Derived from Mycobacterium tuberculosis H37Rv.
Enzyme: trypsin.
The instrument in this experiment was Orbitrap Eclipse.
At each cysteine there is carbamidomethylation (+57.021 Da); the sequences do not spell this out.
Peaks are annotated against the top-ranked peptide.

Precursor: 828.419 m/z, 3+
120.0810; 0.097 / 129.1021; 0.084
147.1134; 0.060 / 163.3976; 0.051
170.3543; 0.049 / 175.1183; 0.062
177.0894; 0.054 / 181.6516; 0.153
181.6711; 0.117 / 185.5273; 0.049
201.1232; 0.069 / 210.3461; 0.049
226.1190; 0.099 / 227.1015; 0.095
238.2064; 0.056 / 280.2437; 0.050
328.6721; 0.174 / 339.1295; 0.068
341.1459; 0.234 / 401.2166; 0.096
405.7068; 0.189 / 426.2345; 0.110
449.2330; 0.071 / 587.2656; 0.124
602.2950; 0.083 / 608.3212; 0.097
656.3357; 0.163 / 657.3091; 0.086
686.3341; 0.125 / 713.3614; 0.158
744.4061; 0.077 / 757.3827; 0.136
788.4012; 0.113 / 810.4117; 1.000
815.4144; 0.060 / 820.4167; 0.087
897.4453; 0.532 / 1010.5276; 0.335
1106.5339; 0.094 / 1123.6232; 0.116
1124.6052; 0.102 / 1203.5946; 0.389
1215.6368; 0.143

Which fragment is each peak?
175.1183 y1 +R, 401.2166 y3 +PE, 656.3357 y6 +PGT, 328.6721 y6^2+, 713.3614 y7 +G, 810.4117 y8 +P, 405.7068 y8^2+, 897.4453 y9 +S, 449.2330 y9^2+, 1010.5276 y10 +L, 1123.6232 y11 +L, 201.1232 b2 +LS, 587.2656 b6, 686.3341 b7 +V, 757.3827 b8 +A, 227.1015 int PE, 120.0810 immonium F

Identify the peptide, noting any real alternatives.
LSDEAAVAGQFDGVLLSPGPGTPER (prob. 99%)

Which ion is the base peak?
Peak at m/z 810.4117, assigned y8: the last 8 residues (PGPGTPER), charge 1+.

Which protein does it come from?
Anthranilate synthase component 2 (trpG, P9WN35), residues 37 to 61.

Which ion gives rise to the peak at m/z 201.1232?
m/z 201.1232 corresponds to b2, i.e. the first 2 residues (LS), charge 1+.

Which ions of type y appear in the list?
y1, y3, y6, y7, y8, y9, y10 and y11.